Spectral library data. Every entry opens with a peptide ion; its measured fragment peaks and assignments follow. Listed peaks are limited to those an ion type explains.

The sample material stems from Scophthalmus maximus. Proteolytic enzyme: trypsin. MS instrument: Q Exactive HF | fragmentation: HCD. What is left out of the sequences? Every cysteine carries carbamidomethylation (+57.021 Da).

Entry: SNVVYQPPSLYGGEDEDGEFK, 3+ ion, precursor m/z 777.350
(120.081, 136) [Imm-F]
(129.102, 128) [y1-H2O+]
(130.086, 71) [y1-NH3+]
(136.076, 466) [Imm-Y]
(147.113, 119) [y1+]
(185.093, 46) [internal-PS]
(202.083, 418) [b2+]
(263.137, 56) [internal-VY]
(282.146, 62) [internal-PPS]
(292.130, 58) [internal-YQ]
(294.181, 159) [y2+]
(301.151, 409) [b3+]
(395.231, 84) [internal-PPSL]
(400.223, 157) [b4+]
(480.243, 97) [y4+]
(563.285, 92) [b5+]
(691.345, 149) [b6+]
(724.313, 76) [y6+]
(811.346, 88) [y15-H2O++]
(820.359, 1000) [y15++]
(839.345, 88) [y7+]
(1025.416, 126) [y9+]
(1082.426, 332) [y10+]
(1245.487, 198) [y11+]
(1639.721, 78) [y15+]
Confidence in the match: highly likely, 90%